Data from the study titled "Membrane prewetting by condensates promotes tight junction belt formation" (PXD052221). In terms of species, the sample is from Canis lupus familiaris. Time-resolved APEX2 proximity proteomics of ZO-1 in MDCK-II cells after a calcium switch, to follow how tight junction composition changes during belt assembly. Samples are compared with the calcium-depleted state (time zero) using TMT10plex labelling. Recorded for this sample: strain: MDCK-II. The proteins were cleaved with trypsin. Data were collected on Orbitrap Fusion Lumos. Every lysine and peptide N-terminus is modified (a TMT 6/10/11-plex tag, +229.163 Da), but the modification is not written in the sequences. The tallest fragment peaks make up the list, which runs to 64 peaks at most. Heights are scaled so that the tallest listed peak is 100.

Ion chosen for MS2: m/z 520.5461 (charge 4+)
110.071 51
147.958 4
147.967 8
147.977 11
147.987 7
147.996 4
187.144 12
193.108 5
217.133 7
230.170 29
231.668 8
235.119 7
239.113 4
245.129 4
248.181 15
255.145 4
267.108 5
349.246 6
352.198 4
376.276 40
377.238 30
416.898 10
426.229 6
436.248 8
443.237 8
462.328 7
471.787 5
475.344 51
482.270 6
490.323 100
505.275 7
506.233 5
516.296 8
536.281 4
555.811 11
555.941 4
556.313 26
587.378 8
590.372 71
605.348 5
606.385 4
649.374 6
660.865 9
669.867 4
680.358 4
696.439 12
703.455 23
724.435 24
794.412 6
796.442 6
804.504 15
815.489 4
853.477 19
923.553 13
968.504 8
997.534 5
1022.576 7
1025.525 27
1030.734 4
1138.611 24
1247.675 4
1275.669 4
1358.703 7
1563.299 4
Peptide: FIPHEN(+0.98)GIHTIDVK (confidence 99%)
Theoretical neutral mass: 2078.1566 Da; Mass error: -0.6 ppm; Intensity explained: 71%; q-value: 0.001; Source protein: Filamin B (FLNB, A0A8C0PEU4); Taxon: Canis lupus; Measured neutral mass: 2078.155 Da
Annotation:
H immonium	110.071
intact tag	230.170
int PH	235.119
int HT	239.113
int HE	267.108
a1	349.246
int IHT	352.198
y1	376.276
b1	377.238
a2	462.328
y2	475.344
b2	490.323
b3	587.378
y3	590.372
a4	696.439
y4	703.455
b4	724.435
b12-17^2	794.412
y5	804.504
b5	853.477
y6-18	923.553
b6	968.504
a7	997.534
b7	1025.525
b8	1138.611
a9	1247.675
b9	1275.669
b10-18	1358.703